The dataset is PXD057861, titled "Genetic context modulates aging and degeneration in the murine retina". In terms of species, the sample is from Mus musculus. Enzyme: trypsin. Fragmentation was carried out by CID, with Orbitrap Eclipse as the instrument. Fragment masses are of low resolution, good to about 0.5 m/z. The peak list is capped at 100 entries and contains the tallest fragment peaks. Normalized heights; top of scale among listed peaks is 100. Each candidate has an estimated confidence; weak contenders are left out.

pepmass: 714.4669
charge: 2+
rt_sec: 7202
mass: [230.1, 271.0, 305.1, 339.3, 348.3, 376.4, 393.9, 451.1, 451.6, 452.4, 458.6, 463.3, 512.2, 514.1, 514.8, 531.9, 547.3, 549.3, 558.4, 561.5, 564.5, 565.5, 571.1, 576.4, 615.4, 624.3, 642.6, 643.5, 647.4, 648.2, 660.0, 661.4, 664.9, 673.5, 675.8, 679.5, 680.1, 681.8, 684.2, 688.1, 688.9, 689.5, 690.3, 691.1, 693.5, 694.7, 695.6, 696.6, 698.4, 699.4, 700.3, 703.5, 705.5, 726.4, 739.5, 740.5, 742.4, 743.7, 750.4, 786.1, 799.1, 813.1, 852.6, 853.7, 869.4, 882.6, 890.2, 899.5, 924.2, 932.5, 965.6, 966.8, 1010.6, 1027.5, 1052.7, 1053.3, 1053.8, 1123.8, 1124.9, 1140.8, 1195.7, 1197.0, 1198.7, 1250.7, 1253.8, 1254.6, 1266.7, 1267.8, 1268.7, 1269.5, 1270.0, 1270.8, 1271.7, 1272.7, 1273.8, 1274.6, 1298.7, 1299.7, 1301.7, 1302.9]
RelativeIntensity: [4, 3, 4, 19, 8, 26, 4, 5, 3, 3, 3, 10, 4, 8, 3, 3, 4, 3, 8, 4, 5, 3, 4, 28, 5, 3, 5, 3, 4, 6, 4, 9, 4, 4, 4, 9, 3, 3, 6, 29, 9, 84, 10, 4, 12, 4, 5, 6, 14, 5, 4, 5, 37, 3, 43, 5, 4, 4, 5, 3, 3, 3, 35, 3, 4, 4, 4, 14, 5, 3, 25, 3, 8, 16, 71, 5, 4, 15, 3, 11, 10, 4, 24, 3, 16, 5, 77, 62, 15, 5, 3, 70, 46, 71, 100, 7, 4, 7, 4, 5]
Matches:
- (+304.21)-ASLLPLQLLR (confident)
Modified residues: a TMTpro tag on the N-terminus
Monoisotopic mass: 1426.9196 Da
Precursor mass error: -0.3 ppm
Bonds covered: 7 of 9
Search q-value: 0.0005
Protein: Ankyrin repeat domain-containing protein 33B (Ankrd33b, Q3U0L2)
Species: Mus musculus
Measured neutral mass: 1426.919 Da
Annotated peaks: {"y6": 739.5, "y7": 852.6, "y8": 965.6, "y9": 1052.7, "b1": 376.4, "b2": 463.3, "b3": 576.4, "b4": 689.5, "b6": 899.5, "b8": 1140.8, "b9": 1253.8, "b3-18": 558.4, "b7-17": 1010.6, "b8-17": 1123.8, "a1": 348.3, "a4": 661.4, "precursor-18(2+)": 705.5, "b4+i": 690.3, "y6+i": 740.5, "y7+i": 853.7, "y8+i": 966.8, "b8-17+i": 1124.9, "b9+i": 1254.6}